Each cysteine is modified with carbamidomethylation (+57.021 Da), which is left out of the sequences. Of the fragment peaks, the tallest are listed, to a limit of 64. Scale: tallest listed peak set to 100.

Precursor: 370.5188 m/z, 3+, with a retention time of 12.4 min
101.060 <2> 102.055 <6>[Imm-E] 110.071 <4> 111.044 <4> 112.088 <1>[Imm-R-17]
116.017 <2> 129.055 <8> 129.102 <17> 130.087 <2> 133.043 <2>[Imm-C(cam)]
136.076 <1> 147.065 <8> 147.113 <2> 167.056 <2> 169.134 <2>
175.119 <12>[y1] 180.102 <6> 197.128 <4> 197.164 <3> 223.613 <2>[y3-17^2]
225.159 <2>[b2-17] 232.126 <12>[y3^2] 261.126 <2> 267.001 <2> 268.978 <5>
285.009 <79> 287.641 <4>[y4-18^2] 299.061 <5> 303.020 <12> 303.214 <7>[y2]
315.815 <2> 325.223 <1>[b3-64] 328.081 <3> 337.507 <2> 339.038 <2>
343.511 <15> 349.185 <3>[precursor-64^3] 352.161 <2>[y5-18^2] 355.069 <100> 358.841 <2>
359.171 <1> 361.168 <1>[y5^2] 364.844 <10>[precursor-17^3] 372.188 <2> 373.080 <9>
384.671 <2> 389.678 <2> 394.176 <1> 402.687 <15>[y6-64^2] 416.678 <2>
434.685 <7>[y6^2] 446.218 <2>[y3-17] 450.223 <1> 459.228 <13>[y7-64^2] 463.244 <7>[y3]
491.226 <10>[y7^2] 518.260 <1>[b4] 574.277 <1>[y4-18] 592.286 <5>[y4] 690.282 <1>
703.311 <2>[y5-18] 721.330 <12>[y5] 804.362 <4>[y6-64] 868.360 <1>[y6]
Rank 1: KLM(+15.99)EECKR
Estimated confidence: firm, 99%
Modified residues: oxidation on M3; Theoretical neutral mass: 1108.5369 Da; Share of listed intensity explained: 32%; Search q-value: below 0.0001; Protein match: Vesicle-associated membrane protein-associated protein A (Vapa, Q9WV55); Location: 174-181; Precursor neutral mass: 1108.535 Da

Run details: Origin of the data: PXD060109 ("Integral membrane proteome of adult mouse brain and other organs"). The sample was sourced from Mus musculus. Sample details: genotype: wild type; material: skeletal muscle; extract: integral membrane fraction (carbonate-extracted); time: adult. The digestion used trypsin.